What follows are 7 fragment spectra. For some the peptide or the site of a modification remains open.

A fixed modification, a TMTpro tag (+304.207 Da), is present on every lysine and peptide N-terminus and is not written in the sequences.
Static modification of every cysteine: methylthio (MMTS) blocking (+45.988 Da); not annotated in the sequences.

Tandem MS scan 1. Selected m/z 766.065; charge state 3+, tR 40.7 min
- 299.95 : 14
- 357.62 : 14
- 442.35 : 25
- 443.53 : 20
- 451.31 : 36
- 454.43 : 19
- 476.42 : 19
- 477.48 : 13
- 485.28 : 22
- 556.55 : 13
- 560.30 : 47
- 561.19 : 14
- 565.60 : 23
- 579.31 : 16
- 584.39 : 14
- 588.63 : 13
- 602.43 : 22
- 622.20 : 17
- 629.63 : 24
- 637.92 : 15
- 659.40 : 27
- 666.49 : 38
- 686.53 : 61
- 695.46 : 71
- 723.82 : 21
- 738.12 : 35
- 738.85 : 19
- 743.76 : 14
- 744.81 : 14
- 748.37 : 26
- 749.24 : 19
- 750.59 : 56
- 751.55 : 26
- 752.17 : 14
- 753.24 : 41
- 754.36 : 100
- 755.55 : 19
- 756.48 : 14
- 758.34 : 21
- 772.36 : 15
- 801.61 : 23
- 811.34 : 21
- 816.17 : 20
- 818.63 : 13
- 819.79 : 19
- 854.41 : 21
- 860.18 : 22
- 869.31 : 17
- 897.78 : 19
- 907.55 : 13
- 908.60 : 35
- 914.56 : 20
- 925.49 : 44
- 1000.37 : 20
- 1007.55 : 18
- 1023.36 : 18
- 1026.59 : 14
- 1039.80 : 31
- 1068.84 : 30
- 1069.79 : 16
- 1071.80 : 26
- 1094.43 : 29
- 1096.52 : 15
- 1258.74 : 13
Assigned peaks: 451.31: y1, 579.31: y2, 666.49: y3, 925.49: y6, 584.39: y8 2+, 442.35: b1, 565.60: b7 2+, 629.63: b8 2+, 686.53: b9 2+, 772.36: b11 2+, 816.17: b12 2+, 907.55: y6-H2O, 914.56: b14-H2O 2+
Assignment: HNLMTVEQNN(deam)GSSQK (confidence 80%)

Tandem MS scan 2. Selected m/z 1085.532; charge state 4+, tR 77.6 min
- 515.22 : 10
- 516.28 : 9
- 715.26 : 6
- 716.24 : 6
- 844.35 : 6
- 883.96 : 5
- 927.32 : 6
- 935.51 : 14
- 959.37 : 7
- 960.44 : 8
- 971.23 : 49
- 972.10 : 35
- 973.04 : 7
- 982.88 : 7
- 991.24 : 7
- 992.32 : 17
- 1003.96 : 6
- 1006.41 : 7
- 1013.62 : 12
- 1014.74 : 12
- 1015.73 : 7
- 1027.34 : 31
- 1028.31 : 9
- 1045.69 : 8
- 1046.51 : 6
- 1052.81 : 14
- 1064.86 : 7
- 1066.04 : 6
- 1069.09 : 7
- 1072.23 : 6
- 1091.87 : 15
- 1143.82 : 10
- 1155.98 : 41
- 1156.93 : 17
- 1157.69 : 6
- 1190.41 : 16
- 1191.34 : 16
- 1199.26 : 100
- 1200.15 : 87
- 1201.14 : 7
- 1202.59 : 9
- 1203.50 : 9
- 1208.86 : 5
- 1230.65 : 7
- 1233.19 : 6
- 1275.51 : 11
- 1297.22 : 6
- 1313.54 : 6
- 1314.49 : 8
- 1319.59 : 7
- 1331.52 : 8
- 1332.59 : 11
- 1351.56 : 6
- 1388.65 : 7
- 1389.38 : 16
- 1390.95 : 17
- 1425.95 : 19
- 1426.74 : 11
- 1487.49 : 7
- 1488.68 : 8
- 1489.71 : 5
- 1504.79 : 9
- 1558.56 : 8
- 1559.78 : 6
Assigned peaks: 515.22: y4, 715.26: y6, 844.35: y7, 959.37: y8, 1202.59: y10, 1331.52: y11, 1558.56: y14, 971.23: y18 2+, 935.51: b5, 1027.34: b12 2+, 1155.98: b14 2+, 1199.26: b15 2+, 1425.95: b20 2+, 1313.54: y11-H2O, 1314.49: y11-NH3
Assignment: WEDTVEKDQELAQESPPGMAGVENEDEAELNLR with an M+2 precursor (confidence 85%) or WEDTVEKDQ(deam)ELAQESPPGMAGVENEDEAELNLR with an M+1 precursor (confidence 5%)
The 1 Da shift has two readings: isotope or deamidation.
Molecular formula: C172[13C]14H292N44[15N]4O68S
Monoisotopic mass: 4336.0938 Da
Share of listed intensity explained: 37%
Protein's organism: Homo sapiens
Order not shown by the fragments: W1-V5, E6-A12, Q13-E14, P16-M19, G21-V22, N24-E25, A28-E29, L30-R33

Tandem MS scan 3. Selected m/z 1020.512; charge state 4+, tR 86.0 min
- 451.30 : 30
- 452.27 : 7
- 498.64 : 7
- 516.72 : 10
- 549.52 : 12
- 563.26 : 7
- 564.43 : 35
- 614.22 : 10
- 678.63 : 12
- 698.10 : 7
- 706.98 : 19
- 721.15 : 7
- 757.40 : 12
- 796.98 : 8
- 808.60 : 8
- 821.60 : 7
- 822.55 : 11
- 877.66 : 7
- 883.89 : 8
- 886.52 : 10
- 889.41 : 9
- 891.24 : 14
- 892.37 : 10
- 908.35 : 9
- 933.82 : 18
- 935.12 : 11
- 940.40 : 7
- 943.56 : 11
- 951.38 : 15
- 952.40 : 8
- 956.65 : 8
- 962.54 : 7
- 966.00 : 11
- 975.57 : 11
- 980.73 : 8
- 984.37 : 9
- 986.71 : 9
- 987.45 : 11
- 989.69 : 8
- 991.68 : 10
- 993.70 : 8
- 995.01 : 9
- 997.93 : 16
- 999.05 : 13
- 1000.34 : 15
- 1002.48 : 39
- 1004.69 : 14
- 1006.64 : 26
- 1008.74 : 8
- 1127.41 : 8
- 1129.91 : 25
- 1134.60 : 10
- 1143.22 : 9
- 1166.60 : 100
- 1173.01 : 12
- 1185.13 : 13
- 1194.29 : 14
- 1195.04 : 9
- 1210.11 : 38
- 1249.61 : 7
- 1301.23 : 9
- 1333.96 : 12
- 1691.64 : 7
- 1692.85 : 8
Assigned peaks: 451.30: y1, 564.43: y2, 549.52: y4 2+, 614.22: y5 2+, 678.63: y6 2+, 706.98: y7 2+, 757.40: y8 2+, 886.52: y10 2+, 1129.91: y14 2+, 1194.29: y15 2+, 1301.23: y17 2+, 1173.01: y25 3+, 1006.64: b6, 1134.60: b7, 1249.61: b8, 1691.64: b12, 975.57: b14 2+, 1333.96: b20 2+, 1185.13: y15-H2O 2+, 452.27: y1 isotope
Assignment: EQSELDQDLDDVEEVEEEETGEETKLK with an M+1 precursor (confidence 99%)
Molecular formula: C153[13C]21H280N34[15N]6O70
Monoisotopic mass: 4077.0107 Da
Share of listed intensity explained: 34%
Protein's organism: Homo sapiens
Order not shown by the fragments: E1-Q2, S3-D6, L9-D10, D11-V12, V15-E17, T24-K25

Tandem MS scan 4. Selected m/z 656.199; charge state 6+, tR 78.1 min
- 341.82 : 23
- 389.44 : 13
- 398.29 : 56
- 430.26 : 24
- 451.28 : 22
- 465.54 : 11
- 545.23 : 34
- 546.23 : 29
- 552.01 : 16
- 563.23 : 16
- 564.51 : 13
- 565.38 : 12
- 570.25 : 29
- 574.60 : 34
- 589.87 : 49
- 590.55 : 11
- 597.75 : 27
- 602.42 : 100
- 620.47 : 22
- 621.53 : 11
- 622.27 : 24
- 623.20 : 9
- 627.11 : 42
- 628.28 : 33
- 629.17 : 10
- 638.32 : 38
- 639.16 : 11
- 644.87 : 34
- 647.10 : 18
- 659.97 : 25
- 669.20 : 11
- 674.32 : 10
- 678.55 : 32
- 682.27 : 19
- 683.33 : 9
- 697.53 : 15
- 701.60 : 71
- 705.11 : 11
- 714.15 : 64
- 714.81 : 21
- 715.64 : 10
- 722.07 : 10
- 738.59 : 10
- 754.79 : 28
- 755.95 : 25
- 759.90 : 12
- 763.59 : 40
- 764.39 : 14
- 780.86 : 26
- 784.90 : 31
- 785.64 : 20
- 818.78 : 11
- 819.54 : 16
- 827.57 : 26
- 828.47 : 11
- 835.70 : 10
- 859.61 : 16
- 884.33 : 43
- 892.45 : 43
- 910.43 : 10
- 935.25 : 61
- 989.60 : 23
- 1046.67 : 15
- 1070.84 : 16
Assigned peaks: 430.26: y4, 545.23: y5, 682.27: y6, 341.82: y6 2+, 398.29: y7 2+, 910.43: y8, 678.55: y12 2+, 763.59: y14 2+, 697.53: b6 2+, 884.33: b9 2+, 1070.84: b12 2+, 935.25: b18 3+, 827.57: y15 2+ or b8 2+, 892.45: b17 3+ or y8-H2O, 683.33: y6 isotope
Assignment: LKEREEFLIPIYHQVAVQFADLHDTPGR with an M+2 precursor (confidence 98%)
Molecular formula: C168[13C]14H283N43[15N]4O49
Monoisotopic mass: 3929.1449 Da
Share of listed intensity explained: 28%
Protein's organism: Homo sapiens
Order not shown by the fragments: L1-E6, F7-I9, P10-Y12, H13-Q14, V15-A16, V17-Q18, F19-A20, T25-R28

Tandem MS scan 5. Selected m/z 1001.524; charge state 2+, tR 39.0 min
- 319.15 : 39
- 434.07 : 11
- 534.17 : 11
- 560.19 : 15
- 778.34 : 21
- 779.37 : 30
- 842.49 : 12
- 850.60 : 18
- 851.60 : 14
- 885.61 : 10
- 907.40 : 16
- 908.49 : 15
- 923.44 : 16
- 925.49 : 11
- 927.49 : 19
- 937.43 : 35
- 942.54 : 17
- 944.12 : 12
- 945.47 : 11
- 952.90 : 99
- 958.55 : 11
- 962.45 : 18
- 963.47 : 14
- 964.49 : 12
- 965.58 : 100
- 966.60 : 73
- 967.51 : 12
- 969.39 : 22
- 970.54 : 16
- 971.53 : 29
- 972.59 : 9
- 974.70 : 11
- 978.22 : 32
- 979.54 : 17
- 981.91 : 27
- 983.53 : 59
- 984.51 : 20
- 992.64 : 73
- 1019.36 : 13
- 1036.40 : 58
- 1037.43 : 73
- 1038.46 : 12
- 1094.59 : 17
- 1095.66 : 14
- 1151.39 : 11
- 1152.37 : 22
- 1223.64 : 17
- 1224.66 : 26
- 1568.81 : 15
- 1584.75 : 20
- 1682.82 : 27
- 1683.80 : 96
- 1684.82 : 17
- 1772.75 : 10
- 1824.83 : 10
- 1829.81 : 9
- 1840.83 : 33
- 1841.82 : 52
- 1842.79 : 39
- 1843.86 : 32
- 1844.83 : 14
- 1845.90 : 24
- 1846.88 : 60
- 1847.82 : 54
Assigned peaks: 319.15: y3, 434.07: y4, 778.34: y7, 907.40: y8, 1036.40: y9, 1151.39: y10, 850.60: b2, 965.58: b3, 1094.59: b4, 1223.64: b5, 1682.82: b9, 885.61: b10 2+, 1019.36: y9-NH3, 937.43: a3, 966.60: b3 isotope, 1095.66: b4 isotope
Assignment: LKDEETNEDSGR with an M+1 precursor (confidence 98%)
Molecular formula: C70[13C]14H139N19[15N]4O32
Monoisotopic mass: 2000.0308 Da
Share of listed intensity explained: 27%
Protein's organism: Homo sapiens
Order not shown by the fragments: L1-K2, T6-E8, G11-R12

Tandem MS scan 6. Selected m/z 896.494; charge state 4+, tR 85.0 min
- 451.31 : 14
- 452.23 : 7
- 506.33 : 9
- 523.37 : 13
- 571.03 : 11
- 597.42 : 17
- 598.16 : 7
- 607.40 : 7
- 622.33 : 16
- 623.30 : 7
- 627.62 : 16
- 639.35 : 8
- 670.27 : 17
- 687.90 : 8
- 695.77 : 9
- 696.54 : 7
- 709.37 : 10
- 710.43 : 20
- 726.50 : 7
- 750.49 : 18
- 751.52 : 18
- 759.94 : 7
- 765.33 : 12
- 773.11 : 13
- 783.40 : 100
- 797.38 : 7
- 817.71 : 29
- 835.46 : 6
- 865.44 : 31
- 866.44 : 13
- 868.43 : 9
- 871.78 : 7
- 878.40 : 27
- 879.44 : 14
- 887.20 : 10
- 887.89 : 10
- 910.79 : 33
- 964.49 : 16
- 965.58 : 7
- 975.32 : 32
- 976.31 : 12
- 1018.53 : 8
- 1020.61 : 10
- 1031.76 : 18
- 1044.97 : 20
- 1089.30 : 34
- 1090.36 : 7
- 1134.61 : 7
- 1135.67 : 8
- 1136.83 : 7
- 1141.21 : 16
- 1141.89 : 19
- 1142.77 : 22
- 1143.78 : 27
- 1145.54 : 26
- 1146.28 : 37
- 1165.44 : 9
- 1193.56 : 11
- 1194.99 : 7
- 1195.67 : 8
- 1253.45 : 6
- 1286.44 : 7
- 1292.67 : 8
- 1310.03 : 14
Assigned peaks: 451.31: y1, 571.03: y4 2+, 627.62: y5 2+, 759.94: y7 2+, 910.79: y9 2+, 1031.76: y11 2+, 1089.30: y12 2+, 726.50: y12 3+, 1145.54: y13 2+, 1195.67: y14 2+, 835.46: y15 3+, 523.37: b2, 622.33: b3, 750.49: b4, 865.44: b5, 964.49: b6, 1193.56: b8, 1292.67: b9, 975.32: b14 2+, 817.71: b12 2+ or y8 2+, 623.30: b3 isotope, 866.44: b5 isotope, 965.58: b6 isotope
Assignment: FAVQDVNDVLDLEWDQHLEQKK with an M+1 precursor (confidence 99%)
Molecular formula: C143[13C]21H256N34[15N]6O48
Monoisotopic mass: 3580.9347 Da
Share of listed intensity explained: 39%
Protein's organism: Homo sapiens
Order not shown by the fragments: F1-A2, L12-E13, Q16-H17, E19-K21

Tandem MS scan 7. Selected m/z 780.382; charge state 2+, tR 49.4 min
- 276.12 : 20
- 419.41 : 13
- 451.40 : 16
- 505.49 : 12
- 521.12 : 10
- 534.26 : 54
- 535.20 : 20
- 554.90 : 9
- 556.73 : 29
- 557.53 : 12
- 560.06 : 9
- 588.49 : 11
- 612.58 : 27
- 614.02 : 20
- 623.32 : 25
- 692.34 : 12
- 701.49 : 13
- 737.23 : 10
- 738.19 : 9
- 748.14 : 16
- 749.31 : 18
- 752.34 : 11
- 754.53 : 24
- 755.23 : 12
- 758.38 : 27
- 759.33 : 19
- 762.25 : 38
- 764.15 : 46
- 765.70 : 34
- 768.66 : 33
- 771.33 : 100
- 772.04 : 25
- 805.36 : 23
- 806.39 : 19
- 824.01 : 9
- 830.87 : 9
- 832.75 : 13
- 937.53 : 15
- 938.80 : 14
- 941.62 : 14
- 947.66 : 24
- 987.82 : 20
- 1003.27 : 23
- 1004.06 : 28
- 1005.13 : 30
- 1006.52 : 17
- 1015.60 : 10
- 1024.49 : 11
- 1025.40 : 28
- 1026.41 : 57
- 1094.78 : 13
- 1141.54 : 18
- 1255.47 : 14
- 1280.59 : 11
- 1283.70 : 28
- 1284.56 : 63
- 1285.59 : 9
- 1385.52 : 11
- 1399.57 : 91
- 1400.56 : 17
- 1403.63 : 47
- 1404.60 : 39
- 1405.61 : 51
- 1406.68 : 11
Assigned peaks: 276.12: y2, 623.32: y5, 754.53: y6, 1025.40: y9, 419.41: b1, 534.26: b2, 692.34: b4, 805.36: b5, 1283.70: b9, 737.23: y6-NH3, 1006.52: b7-NH3, 535.20: b2 isotope
Assignment: NDSAIMSMETR with an M+1 precursor (confidence 99%)
Molecular formula: C56[13C]7H108N16[15N]2O23S2
Monoisotopic mass: 1557.7452 Da
Share of listed intensity explained: 18%
Protein's organism: Homo sapiens
Order not shown by the fragments: S3-A4, S7-E9, T10-R11

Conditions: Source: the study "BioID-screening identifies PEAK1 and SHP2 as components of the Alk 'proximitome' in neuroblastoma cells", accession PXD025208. Sampled organism(s): Homo sapiens. The study used BioID proximity labelling to identify proteins near the receptor tyrosine kinase ALK in neuroblastoma cells. Cells expressing inducible ALK-BirA* fusions were stimulated with ALKAL ligands with or without the ALK inhibitor lorlatinib. Biotinylated proteins were pulled down and quantified by TMT multiplexing. Sample conditions: strain: neuroblastoma cell line expressing inducible ALK-BirA*; material: cells; extract: streptavidin pull-down of biotinylated proteins. Proteolytic enzyme: trypsin. Mass spectrometer: Orbitrap Fusion Lumos. Fragmentation method: CID. Fragment tolerance: 0.5 m/z.